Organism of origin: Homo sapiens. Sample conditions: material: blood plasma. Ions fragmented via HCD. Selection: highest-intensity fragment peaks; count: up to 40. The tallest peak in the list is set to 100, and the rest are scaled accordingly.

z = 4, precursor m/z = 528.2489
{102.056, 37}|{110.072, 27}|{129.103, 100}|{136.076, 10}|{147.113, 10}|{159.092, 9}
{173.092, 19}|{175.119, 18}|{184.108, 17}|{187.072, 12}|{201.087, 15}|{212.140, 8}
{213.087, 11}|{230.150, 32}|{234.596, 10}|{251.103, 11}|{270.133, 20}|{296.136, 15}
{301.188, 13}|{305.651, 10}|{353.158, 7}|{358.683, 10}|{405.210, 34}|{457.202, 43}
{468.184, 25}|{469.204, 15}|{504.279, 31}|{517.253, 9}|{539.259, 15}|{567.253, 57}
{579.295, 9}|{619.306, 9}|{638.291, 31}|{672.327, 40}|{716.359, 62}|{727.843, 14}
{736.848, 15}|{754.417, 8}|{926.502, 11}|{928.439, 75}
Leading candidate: SAHGN[+0.9840]VAEGETKPDPDVTER, confident
Elemental formula: C86H136N26O36
Mass error: +2.6 ppm
Explained intensity: 69%
Bond coverage: 13 of 19
Protein: Hemopexin (HPX, P02790)
Order taken from the database: S1-H3, G9-E10, T11-K12, P13-D14, T18-E19
Identified fragments:
175.119	y1 +R
405.210	y3 +TE
504.279	y4 +V
619.306	y5 +D
716.359	y6 +P
358.683	y6^2
928.439	y8 +PD
579.295	y10^2 +TK
672.327	y12^2 +GE
736.848	y13^2 +E
296.136	b3 +SAH
353.158	b4 +G
468.184	b5 +N[+0.9840]
234.596	b5^2
567.253	b6 +V
638.291	b7 +A
727.843	y13-H2O^2
539.259	a6
173.092	internal AE-CO
187.072	internal EG
201.087	internal AE
212.140	internal TK-H2O
213.087	internal PD
230.150	internal TK
102.056	immonium E
110.072	immonium H